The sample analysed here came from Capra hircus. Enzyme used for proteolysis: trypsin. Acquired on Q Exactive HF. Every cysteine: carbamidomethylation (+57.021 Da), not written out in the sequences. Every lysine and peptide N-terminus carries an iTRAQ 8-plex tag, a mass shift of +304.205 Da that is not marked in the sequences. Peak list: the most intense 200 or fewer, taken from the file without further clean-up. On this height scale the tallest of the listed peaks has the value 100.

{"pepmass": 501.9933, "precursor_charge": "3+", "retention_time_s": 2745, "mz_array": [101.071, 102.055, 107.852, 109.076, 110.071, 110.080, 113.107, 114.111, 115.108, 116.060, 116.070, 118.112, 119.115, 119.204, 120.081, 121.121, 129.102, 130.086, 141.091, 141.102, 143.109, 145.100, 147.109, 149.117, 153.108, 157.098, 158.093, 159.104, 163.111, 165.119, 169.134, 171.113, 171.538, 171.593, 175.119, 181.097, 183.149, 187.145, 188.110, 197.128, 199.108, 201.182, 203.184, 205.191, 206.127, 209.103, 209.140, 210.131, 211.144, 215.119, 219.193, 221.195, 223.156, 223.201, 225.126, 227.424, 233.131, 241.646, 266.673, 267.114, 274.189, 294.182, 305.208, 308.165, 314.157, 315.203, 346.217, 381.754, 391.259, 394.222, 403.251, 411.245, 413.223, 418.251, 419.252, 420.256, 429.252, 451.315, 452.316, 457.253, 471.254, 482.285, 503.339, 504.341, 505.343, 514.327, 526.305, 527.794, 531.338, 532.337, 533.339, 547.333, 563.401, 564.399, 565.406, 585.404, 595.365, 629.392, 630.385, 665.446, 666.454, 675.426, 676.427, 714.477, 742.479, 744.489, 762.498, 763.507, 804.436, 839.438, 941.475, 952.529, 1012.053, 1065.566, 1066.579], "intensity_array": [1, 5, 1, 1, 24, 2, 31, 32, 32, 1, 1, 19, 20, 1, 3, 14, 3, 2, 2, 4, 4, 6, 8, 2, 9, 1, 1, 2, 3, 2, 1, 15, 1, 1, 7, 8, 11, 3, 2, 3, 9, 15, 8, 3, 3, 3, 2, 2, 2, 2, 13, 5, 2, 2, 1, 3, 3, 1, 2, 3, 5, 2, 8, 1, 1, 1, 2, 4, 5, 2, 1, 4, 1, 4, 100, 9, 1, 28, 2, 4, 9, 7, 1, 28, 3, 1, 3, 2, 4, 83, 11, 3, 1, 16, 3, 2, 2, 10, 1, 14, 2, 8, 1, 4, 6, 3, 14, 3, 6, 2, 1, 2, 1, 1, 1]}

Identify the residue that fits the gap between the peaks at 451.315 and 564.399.
With a residue mass of 113.084, leucine or isoleucine (L/I) matches the gap of 113.084.

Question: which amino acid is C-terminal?
Lysine, written K.

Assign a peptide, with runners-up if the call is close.
NIPIPTLK
Probability: 99%

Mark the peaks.
reporter (113.107) | reporter (114.111) | reporter (115.108) | reporter (118.112) | reporter (119.115) | reporter (121.121) | PT-28 internal (171.113) | PT-18 internal (181.097) | IP-28 internal (183.149) | PT internal (199.108) | IP internal (211.144) | y(2)-17(2+) (274.189) | y(4)(2+) (381.754) | a(1) (391.259) | b(1) (419.252) | b(1)+i (420.256) | y(1) (451.315) | y(1)+i (452.316) | a(2) (504.341) | a(2)+i (505.343) | b(2)-18 (514.327) | b(2) (532.337) | b(2)+i (533.339) | y(2) (564.399) | y(2)+i (565.406) | b(3) (629.392) | y(3) (665.446) | y(3)+i (666.454) | a(4) (714.477) | b(4) (742.479) | y(4)-18 (744.489) | y(4) (762.498) | y(4)+i (763.507)
Likely co-fragmented peptide: LEQEHLLEDIAHVR/4 at m/z 502.28, with y(1) (175.119) | y(3) (411.245) | b(2) (547.333) | y(5) (595.365) | b(4) (804.436) | y(7) (839.438)